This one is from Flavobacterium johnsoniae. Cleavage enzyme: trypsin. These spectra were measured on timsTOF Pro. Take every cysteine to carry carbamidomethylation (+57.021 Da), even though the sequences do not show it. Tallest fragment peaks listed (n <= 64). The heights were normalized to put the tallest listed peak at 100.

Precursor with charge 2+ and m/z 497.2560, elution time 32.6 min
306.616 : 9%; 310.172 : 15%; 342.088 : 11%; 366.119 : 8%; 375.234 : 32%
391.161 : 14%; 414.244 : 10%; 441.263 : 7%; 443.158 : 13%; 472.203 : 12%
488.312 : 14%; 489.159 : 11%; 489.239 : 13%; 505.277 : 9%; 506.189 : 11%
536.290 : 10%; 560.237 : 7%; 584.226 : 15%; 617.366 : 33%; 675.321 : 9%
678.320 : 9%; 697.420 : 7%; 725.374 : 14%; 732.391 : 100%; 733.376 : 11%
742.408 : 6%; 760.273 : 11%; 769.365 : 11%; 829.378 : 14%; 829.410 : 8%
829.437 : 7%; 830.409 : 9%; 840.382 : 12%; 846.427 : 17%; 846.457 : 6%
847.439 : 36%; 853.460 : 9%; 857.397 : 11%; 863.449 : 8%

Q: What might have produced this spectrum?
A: FNDQ(deam)LVTR (confidence 99%)

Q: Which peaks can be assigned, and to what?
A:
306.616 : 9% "unknown"; 310.172 : 15% "unknown"; 342.088 : 11% "unknown"; 366.119 : 8% "unknown"; 375.234 : 32% "y3"
391.161 : 14% "unknown"; 414.244 : 10% "unknown"; 441.263 : 7% "unknown"; 443.158 : 13% "unknown"; 472.203 : 12% "internal NDQ(deam)L"
488.312 : 14% "y4"; 489.159 : 11% "b4-NH3"; 489.239 : 13% "unknown"; 505.277 : 9% "unknown"; 506.189 : 11% "b4"
536.290 : 10% "unknown"; 560.237 : 7% "unknown"; 584.226 : 15% "unknown"; 617.366 : 33% "y5"; 675.321 : 9% "unknown"
678.320 : 9% "unknown"; 697.420 : 7% "unknown"; 725.374 : 14% "unknown"; 732.391 : 100% "y6"; 733.376 : 11% "unknown"
742.408 : 6% "unknown"; 760.273 : 11% "unknown"; 769.365 : 11% "unknown"; 829.378 : 14% "unknown"; 829.410 : 8% "y7-NH3"
829.437 : 7% "unknown"; 830.409 : 9% "unknown"; 840.382 : 12% "unknown"; 846.427 : 17% "y7"; 846.457 : 6% "unknown"
847.439 : 36% "unknown"; 853.460 : 9% "unknown"; 857.397 : 11% "unknown"; 863.449 : 8% "unknown"

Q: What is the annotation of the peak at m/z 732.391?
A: mz=732.391; ion=y6; description=the last 6 residues (DQLVTR), charge 1+

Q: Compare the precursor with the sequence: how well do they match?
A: The theoretical value, m/z 497.2536, yields a relative error of +4.8 ppm.

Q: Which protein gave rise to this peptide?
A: Small ribosomal subunit protein uS7 (rpsG, A5FMY4), residues 17 to 24.